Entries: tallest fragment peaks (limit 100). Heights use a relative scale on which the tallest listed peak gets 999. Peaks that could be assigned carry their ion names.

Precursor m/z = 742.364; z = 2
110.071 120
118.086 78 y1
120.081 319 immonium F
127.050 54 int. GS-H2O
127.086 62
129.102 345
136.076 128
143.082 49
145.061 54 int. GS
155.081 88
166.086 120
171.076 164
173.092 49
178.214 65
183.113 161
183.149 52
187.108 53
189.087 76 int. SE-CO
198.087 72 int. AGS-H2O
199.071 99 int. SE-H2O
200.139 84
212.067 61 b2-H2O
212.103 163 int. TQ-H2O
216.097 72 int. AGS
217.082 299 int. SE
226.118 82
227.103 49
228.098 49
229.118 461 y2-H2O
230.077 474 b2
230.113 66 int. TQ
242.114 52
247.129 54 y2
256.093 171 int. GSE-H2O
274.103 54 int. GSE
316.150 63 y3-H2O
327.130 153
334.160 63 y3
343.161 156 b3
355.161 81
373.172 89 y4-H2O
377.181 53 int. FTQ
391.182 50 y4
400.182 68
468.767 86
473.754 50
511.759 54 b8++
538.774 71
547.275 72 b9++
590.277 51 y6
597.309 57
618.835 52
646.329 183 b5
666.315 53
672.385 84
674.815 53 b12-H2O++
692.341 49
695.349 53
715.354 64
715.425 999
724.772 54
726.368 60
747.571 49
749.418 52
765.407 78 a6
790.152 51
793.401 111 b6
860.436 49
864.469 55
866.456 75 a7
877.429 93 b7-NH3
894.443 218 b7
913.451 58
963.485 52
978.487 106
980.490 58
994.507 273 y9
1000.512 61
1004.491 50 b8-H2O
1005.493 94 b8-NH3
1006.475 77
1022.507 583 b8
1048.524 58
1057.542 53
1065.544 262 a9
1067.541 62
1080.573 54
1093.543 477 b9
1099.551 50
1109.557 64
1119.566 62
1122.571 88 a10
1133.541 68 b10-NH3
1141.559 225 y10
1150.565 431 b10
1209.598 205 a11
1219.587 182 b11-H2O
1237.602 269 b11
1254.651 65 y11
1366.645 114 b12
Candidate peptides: {"DNIFRFTQAGSEV": "99%"}
Formula: C65H98N18O22
Calculated mass: 1482.7103 Da
Share of listed intensity explained: 61%
Cleavages seen: 11 of 12
Species: Homo sapiens

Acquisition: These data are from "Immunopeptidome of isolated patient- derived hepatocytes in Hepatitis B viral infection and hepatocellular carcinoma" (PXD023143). The sample was prepared from Homo sapiens. Sample conditions: extract: HLA-I bound peptides (immunoprecipitation). Data were acquired on peptides that had not been treated with a protease. The fragmentation method was HCD, and the measurements were made on Orbitrap Fusion Lumos.